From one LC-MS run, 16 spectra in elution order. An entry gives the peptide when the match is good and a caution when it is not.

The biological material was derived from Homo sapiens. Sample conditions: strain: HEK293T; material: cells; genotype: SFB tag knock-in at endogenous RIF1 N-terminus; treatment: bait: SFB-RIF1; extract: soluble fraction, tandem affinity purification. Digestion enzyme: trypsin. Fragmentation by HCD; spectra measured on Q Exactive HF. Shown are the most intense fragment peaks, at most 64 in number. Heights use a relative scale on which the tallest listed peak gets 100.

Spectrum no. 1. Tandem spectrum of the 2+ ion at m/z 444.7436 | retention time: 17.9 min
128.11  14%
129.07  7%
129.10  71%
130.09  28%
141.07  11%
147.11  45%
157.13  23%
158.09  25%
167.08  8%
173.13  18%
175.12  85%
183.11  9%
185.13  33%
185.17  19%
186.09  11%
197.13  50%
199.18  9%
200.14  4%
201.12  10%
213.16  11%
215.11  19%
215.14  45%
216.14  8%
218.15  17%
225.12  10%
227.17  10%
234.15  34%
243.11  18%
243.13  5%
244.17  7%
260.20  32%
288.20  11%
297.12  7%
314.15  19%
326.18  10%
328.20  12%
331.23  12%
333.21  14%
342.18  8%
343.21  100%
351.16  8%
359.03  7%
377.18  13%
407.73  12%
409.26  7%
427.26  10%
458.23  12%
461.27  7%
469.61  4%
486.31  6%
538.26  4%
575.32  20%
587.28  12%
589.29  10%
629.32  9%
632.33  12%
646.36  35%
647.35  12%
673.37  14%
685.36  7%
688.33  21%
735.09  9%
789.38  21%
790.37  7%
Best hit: ELANQVSK
Conf.: 0.95
Competing matches: -
Annotation:
ion	m/z
y1-H2O	129.10
y1-NH3	130.09
y1	147.11
a2	215.14
y2-H2O	216.14
b2-H2O	225.12
y2	234.15
b2	243.13
ANQ internal	314.15
y3	333.21
y4	461.27
b5-H2O	538.26
y5	575.32
y6	646.36

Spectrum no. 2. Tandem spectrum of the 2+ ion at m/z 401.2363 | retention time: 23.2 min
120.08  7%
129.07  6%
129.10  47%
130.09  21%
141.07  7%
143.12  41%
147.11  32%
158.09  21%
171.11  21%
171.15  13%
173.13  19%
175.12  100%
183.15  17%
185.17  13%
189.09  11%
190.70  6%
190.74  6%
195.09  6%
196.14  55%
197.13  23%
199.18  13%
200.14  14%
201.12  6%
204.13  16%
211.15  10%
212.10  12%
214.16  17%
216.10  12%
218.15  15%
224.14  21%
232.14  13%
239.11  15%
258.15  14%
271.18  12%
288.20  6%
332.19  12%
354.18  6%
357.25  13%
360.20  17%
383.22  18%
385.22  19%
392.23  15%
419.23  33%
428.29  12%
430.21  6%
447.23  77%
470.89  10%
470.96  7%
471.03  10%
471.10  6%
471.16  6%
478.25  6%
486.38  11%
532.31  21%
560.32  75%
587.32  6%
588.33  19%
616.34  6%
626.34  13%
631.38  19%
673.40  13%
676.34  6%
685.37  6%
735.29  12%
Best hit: no reliable match

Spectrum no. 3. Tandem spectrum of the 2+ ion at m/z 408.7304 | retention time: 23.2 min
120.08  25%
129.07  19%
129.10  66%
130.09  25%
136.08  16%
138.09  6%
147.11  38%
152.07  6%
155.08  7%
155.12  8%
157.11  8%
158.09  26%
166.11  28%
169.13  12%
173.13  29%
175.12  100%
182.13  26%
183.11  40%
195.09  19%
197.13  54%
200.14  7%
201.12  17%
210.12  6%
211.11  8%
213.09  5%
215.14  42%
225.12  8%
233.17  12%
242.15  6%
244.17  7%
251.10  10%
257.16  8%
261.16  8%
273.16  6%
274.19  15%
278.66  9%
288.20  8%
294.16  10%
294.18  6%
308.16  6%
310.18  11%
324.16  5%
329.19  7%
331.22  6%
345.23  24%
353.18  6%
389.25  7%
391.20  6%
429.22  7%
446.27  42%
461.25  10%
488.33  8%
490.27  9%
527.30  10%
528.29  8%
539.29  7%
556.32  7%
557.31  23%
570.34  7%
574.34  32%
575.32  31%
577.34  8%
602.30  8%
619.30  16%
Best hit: unknown

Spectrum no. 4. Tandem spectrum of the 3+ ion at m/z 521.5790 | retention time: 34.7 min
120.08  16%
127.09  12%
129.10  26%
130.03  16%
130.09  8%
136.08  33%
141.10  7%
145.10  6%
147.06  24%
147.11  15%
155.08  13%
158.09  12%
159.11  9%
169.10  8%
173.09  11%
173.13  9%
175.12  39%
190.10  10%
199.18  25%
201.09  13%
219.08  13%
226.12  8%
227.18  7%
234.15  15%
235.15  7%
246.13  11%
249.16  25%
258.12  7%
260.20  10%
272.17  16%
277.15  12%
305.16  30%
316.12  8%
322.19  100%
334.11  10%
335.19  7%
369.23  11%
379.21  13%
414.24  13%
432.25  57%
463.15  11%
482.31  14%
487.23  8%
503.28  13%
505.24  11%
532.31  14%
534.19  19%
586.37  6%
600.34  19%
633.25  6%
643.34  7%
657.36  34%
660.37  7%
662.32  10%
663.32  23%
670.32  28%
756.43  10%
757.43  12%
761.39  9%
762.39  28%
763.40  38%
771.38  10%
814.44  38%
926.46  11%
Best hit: M[+15.9949]ADEAVC[+71.0371]VGPAPTSK
Conf.: 0.90
Competing matches: -
Annotation:
ion	m/z
y1-H2O	129.10
y1-NH3	130.09
y1	147.11
b2-CH4SO	155.08
b2	219.08
GPA internal	226.12
y2	234.15
ADE internal	316.12
b3	334.11
y3	335.19
y4-H2O	414.24
y4	432.25
b4	463.15
y5	503.28
b5	534.19
y6	600.34
y7	657.36
y8	756.43

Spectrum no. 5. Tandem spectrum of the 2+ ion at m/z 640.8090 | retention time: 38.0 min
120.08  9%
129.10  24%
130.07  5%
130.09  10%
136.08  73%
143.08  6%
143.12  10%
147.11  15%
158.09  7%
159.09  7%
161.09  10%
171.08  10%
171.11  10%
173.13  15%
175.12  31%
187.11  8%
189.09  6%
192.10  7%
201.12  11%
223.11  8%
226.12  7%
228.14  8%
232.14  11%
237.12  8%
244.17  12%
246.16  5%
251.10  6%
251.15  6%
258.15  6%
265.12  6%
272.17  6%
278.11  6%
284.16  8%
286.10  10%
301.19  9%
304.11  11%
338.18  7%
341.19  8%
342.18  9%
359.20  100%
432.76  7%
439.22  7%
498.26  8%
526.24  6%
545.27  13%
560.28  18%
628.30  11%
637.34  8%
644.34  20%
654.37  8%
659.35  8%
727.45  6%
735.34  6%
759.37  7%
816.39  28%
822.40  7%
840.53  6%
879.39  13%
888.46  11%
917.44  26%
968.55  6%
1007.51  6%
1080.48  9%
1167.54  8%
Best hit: LSSGGGSSSETVGR
Conf.: 0.70
Competing matches: -
Annotation:
ion	m/z
y1-NH3	158.09
a2	173.13
y1	175.12
b2	201.12
y2	232.14
y8	822.40
y12	1080.48
y13	1167.54

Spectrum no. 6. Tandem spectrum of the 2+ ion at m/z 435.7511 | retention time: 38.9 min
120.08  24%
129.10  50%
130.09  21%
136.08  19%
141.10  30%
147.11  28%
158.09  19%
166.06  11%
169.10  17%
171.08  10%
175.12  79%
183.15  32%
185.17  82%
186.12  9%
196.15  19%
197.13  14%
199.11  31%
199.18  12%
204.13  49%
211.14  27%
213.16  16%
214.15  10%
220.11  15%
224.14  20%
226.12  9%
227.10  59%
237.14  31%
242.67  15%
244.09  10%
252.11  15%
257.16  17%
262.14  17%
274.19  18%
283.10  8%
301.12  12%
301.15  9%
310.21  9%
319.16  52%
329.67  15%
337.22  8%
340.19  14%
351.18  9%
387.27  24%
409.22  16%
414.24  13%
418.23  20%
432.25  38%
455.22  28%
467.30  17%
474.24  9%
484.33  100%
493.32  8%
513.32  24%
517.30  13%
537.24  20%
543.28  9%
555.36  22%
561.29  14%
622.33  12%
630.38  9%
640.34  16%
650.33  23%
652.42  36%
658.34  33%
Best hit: IPVEAVDK
Conf.: 0.65
Competing matches: -
Annotation:
ion	m/z
y1-H2O	129.10
y1-NH3	130.09
y1	147.11
a2	183.15
b2	211.14
y2	262.14
b3	310.21
y4-H2O	414.24
y4	432.25
y5-H2O	543.28
y5	561.29

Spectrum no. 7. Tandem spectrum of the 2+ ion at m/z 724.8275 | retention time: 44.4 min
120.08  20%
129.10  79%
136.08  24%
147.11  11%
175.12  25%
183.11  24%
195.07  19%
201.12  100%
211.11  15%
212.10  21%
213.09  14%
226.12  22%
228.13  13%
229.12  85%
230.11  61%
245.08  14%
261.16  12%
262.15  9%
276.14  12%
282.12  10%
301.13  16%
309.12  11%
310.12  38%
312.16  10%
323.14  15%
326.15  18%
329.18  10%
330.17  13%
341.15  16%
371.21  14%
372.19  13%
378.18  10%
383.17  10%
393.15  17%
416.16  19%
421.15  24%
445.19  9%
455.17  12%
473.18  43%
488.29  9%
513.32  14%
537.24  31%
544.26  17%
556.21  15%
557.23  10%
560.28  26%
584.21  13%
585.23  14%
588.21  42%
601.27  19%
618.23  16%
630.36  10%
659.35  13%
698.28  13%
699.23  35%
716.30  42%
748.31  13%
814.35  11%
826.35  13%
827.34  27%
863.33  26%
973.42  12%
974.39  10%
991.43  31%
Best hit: not identified

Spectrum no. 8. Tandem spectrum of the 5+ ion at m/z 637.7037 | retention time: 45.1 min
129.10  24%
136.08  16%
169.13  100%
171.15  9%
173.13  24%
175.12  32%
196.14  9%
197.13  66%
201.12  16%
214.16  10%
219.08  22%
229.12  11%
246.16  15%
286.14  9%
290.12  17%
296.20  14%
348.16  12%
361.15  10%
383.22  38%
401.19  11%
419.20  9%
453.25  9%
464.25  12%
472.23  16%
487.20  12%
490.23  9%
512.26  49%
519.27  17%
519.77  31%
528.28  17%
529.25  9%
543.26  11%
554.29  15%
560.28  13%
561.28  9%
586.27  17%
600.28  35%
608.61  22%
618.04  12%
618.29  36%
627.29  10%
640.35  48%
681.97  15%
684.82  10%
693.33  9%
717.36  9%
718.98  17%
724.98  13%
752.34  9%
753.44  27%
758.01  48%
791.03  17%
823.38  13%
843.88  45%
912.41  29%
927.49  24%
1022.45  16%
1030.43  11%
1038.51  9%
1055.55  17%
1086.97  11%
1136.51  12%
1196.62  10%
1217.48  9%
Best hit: SIM[+15.9949]AAAGVPVVEGYHGEDQSDQC[+71.0371]LKEHAR
Conf.: 0.90
Competing matches: -
Annotation:
ion	m/z
immonium Y	136.08
VP-CO internal	169.13
a2	173.13
y1	175.12
VP internal	197.13
b2	201.12
M[+15.9949]A internal	219.08
VE internal	229.12
y2	246.16
VEG internal	286.14
M[+15.9949]AA internal	290.12
VPV internal	296.20
b3	348.16
M[+15.9949]AAA internal	361.15
y3	383.22
b4-H2O	401.19
b4	419.20
y7 2+	464.25
b5-H2O	472.23
EGYH internal	487.20
b5	490.23
y4	512.26
y8-H2O 2+	519.27
y8-NH3 2+	519.77
y8 2+	528.28
b6-H2O	543.26
b7-CH4SO	554.29
b6	561.28
b7-H2O	600.28
y15 3+	608.61
b7	618.29
y5	640.35
y17 3+	681.97
y11-NH3 2+	684.82
y11 2+	693.33
b8	717.36
y18 3+	724.98
y6	753.44
y19 3+	758.01
y20 3+	791.03
y21 3+	823.38
y14 2+	843.88
y15 2+	912.41
y7	927.49
y17 2+	1022.45
y8-NH3	1038.51
y8	1055.55
y18 2+	1086.97
y19 2+	1136.51

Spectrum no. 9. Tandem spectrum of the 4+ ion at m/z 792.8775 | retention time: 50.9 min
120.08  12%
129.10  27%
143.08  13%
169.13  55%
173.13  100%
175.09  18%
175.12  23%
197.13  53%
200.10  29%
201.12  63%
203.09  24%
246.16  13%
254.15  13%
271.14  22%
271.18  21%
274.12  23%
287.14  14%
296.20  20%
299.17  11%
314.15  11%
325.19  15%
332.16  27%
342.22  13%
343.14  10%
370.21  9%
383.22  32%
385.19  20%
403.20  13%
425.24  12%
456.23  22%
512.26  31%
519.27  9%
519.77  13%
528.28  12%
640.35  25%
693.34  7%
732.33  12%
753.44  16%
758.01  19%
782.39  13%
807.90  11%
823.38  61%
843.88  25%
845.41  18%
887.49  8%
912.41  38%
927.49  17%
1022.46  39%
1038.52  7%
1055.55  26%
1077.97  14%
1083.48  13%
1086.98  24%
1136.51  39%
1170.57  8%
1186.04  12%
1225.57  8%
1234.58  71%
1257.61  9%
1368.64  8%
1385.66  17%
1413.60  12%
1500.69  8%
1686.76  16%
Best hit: SIMAAAGVPVVEGYHGEDQSDQC[+71.0371]LKEHAR
Conf.: 0.90
Competing matches: -
Annotation:
ion	m/z
AA internal	143.08
VP-CO internal	169.13
a2	173.13
MA-CO internal	175.09
y1	175.12
VP internal	197.13
AAG internal	200.10
b2	201.12
MA internal	203.09
y2	246.16
GVP internal	254.15
AAAG internal	271.14
MAA internal	274.12
VPV internal	296.20
AAGV internal	299.17
b3-H2O	314.15
AGVP internal	325.19
b3	332.16
y3	383.22
b4-H2O	385.19
b4	403.20
PVVE internal	425.24
b5-H2O	456.23
y4	512.26
y8-H2O 2+	519.27
y8-NH3 2+	519.77
y8 2+	528.28
y5	640.35
y11 2+	693.34
y6	753.44
y19 3+	758.01
y21 3+	823.38
y14 2+	843.88
y15 2+	912.41
y7	927.49
y17 2+	1022.46
y8-NH3	1038.52
y8	1055.55
y18-H2O 2+	1077.97
y18 2+	1086.98
y19 2+	1136.51
y9	1170.57
y20 2+	1186.04
y21-H2O 2+	1225.57
y21 2+	1234.58
y10	1257.61
y11-NH3	1368.64
y11	1385.66
y12	1500.69
y14	1686.76

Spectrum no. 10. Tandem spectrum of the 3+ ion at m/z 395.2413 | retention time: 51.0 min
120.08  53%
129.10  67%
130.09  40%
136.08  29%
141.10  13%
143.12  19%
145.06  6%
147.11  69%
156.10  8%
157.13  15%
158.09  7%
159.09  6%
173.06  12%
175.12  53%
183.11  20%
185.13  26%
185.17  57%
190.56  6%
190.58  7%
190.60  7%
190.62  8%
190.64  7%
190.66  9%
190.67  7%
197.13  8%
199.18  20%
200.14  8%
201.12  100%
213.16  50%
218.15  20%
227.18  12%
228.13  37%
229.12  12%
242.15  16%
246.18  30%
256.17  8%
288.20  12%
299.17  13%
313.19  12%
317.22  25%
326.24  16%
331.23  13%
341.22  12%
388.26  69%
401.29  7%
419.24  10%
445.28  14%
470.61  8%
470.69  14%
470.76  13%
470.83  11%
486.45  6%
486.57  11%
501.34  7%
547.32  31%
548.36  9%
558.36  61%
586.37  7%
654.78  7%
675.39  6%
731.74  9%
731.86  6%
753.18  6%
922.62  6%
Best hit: unknown

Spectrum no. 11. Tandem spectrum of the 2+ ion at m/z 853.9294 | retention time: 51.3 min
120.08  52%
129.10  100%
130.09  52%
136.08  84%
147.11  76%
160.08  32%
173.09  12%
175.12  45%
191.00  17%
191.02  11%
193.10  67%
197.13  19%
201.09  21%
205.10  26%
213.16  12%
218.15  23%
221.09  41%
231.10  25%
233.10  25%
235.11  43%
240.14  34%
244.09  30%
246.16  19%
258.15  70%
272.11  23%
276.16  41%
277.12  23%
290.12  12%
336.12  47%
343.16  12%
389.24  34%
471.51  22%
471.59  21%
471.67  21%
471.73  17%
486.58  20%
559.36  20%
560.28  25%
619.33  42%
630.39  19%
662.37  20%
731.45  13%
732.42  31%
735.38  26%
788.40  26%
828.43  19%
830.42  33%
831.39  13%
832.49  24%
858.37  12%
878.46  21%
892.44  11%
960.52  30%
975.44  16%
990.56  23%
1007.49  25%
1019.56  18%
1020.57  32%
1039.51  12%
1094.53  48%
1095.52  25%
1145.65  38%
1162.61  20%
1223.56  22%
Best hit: no peptide assigned

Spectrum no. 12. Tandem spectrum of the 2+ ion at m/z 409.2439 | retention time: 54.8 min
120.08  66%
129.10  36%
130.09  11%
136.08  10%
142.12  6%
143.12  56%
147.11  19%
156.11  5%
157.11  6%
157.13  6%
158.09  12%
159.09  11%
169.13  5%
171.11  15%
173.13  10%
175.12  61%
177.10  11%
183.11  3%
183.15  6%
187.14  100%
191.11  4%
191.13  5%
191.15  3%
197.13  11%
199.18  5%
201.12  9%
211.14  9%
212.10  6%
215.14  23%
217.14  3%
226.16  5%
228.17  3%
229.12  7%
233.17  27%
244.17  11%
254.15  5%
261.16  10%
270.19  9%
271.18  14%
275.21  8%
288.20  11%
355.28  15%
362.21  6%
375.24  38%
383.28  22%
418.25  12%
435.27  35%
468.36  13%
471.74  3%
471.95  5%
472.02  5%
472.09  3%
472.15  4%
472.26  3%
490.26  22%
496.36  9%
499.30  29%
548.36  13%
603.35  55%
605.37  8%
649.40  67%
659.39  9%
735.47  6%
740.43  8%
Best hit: unknown

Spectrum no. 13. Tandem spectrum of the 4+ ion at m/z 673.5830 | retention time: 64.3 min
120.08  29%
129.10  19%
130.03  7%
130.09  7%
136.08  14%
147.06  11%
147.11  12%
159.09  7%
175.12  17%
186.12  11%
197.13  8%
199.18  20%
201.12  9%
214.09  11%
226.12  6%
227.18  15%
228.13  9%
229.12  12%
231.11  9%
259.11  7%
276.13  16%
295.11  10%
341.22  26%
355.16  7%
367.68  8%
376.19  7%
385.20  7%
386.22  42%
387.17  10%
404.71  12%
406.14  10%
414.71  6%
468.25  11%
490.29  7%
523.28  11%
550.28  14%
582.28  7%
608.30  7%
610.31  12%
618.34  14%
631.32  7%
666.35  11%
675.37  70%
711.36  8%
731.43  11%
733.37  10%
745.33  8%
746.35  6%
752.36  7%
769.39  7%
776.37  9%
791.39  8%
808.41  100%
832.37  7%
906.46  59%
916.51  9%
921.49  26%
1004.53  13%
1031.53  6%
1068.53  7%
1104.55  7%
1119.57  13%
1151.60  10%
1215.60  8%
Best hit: QLKDNTC[+71.0371]VVEFQFM[+15.9949]LPTSHPNR
Conf.: 0.90
Competing matches: -
Annotation:
ion	m/z
immonium F	120.08
y1	175.12
y3	386.22
y7 2+	404.71
b4-NH3	468.25
y10 2+	608.30
y5	610.31
y6	711.36
y7-NH3	791.39
y7	808.41
y8	921.49
y9-CH4SO	1004.53
y9	1068.53
y10-CH4SO	1151.60
y10	1215.60

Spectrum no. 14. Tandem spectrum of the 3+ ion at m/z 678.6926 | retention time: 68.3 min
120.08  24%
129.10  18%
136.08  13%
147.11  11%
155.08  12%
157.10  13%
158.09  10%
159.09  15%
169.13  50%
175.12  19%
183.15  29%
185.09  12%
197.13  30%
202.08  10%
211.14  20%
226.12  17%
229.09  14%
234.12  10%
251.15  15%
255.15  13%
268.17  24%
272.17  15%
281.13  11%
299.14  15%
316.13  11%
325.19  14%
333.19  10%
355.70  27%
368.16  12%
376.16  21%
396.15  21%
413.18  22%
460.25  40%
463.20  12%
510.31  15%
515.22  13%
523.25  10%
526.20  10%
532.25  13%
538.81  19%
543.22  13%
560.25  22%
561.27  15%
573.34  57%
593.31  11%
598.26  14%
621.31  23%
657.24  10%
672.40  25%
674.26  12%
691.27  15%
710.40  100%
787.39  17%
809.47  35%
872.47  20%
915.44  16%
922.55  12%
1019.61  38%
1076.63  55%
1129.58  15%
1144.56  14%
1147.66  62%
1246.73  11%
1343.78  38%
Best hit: none found

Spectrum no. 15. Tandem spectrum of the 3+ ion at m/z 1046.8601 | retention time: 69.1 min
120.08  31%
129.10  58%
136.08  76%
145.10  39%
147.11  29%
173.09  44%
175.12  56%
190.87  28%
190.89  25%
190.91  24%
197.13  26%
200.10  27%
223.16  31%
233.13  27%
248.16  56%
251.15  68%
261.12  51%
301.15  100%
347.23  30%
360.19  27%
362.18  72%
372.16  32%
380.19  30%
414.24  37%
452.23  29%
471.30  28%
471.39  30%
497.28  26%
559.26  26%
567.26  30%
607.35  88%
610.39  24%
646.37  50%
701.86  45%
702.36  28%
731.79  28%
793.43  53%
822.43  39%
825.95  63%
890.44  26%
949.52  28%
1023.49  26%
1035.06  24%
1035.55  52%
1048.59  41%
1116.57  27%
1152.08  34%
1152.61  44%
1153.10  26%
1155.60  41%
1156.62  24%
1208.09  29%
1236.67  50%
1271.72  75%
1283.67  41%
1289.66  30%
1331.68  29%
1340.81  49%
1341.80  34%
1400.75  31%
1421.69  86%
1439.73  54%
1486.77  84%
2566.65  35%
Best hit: TAQIM(ox)FQAYGDKQGPLHGMLINTPYVTK
Conf.: 0.90
Competing matches: -
Annotation:
ion	m/z
immonium F	120.08
y1-H2O	129.10
immonium Y	136.08
a2	145.10
y1	147.11
b2	173.09
y2	248.16
b3	301.15
y3	347.23
PYV internal	360.19
b4	414.24
y5	607.35
y7	822.43
y19 2+	1035.06
y19 2+ isotope	1035.55
y9	1048.59
y20 2+	1116.57
y21 2+	1152.08
y11	1236.67
y23 2+	1289.66

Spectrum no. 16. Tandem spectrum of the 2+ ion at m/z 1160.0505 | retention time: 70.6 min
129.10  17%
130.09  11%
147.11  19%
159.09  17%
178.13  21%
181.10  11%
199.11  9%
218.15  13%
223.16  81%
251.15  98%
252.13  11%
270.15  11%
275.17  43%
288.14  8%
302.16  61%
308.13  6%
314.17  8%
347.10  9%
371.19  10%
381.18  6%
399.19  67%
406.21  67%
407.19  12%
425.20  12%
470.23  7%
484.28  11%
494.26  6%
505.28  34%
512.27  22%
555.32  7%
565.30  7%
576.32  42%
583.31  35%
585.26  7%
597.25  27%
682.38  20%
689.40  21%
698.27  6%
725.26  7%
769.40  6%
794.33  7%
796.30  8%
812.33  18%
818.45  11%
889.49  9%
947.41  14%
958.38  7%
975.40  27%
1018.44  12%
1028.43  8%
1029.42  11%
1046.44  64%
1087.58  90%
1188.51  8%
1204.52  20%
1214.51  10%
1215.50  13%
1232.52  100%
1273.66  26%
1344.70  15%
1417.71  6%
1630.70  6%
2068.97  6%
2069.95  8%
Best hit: HLC[+71.0371]GDTNYAWPTAEIAVMGAK
Conf.: 0.90
Competing matches: -
Annotation:
ion	m/z
y1-H2O	129.10
y1-NH3	130.09
y1	147.11
immonium W	159.09
PT-H2O internal	181.10
PT internal	199.11
y2	218.15
a2	223.16
b2	251.15
PTA-H2O internal	252.13
PTA internal	270.15
y3	275.17
LC[+71.0371] internal	288.14
AEI internal	314.17
C[+71.0371]GD internal	347.10
PTAE internal	399.19
y4	406.21
b3-H2O	407.19
b3	425.20
y5	505.28
PTAEI internal	512.27
y6	576.32
PTAEIA internal	583.31
b5	597.25
y7	689.40
b7-H2O	794.33
b7	812.33
y8	818.45
y9	889.49
a8	947.41
b8-NH3	958.38
b8	975.40
a9	1018.44
b9-H2O	1028.43
b9-NH3	1029.42
b9	1046.44
y11	1087.58
a10	1204.52
b10-H2O	1214.51
b10-H2O isotope	1215.50
b10	1232.52
y12	1273.66
y13	1344.70
b14	1630.70